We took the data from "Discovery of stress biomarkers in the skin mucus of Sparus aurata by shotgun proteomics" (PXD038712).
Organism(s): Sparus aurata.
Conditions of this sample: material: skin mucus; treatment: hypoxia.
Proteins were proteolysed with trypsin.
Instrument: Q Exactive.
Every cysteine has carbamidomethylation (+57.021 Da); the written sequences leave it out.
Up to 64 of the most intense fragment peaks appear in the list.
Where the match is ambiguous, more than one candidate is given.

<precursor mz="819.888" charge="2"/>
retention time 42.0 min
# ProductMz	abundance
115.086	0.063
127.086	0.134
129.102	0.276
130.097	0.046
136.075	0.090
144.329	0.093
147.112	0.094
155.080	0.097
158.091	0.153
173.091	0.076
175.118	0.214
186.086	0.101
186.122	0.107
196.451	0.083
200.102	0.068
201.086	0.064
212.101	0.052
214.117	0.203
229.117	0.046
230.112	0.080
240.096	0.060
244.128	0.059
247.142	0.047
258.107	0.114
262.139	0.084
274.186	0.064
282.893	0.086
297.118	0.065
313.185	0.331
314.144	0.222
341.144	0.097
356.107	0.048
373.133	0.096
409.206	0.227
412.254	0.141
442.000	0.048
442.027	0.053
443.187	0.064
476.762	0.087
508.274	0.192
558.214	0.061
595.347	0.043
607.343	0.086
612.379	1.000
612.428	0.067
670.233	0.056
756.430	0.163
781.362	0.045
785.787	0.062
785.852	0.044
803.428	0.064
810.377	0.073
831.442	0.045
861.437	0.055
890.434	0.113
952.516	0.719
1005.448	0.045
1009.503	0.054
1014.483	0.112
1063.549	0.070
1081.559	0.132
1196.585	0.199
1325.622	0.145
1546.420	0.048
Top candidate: NAQEDEPQDPQLVR
Match confidence: 99%
Elemental formula: C67H107N21O27 | Calculated monoisotopic mass: 1637.7645 Da | Intensity explained: 49% | Backbone bonds with an ion: 8 of 13 | Protein match: Pre-B-cell leukemia homeobox 2 (pbx2, A0A671WFI1) | Residues: 111-124 | Measured neutral mass: 1637.761 Da | Order not shown by the fragments: N1-A2, P7-D9, P10-L12
What each peak is:
- 175.118: y_1
- 274.186: y_2
- 612.379: y_5
- 952.516: y_8
- 476.762: y_8(2+)
- 1081.559: y_9
- 1196.585: y_10
- 1325.622: y_11
- 186.086: b_2
- 314.144: b_3
- 443.187: b_4
- 558.214: b_5
- 1063.549: y_9-H2O
- 297.118: b_3-NH3
- 670.233: b_6-NH3
- 158.091: a_2
- 200.102: AQ internal
- 230.112: QE-CO internal
- 240.096: QE-H2O internal
- 258.107: QE internal
- 341.144: PQD internal
- 373.133: QED internal